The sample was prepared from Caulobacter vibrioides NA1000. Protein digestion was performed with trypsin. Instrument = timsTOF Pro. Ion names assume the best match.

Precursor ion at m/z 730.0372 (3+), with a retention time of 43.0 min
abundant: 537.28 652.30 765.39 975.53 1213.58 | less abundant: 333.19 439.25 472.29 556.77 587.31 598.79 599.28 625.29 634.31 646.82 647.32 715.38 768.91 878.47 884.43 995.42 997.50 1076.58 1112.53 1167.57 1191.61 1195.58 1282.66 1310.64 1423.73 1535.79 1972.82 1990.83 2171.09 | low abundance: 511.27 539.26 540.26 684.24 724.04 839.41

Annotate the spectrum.
333.19 → y3
537.28 → y5
652.30 → y6
765.39 → y7
878.47 → y8
975.53 → y9
1076.58 → y10
1191.61 → y11
539.26 → b5
884.43 → b8
997.50 → b9
1112.53 → b10
556.77 → b10^2
1213.58 → b11
1310.64 → b12
1423.73 → b13
768.91 → b14^2
587.31 → y11-H2O^2
1535.79 → y14-NH3
1195.58 → b11-H2O
598.79 → b11-NH3^2
646.82 → b12-H2O^2
647.32 → b12-NH3^2
724.04 → precursor-H2O^3
439.25 → internal PILD

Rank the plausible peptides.
SNSIHPTFIDTPILDGFSAR
ID confidence: confident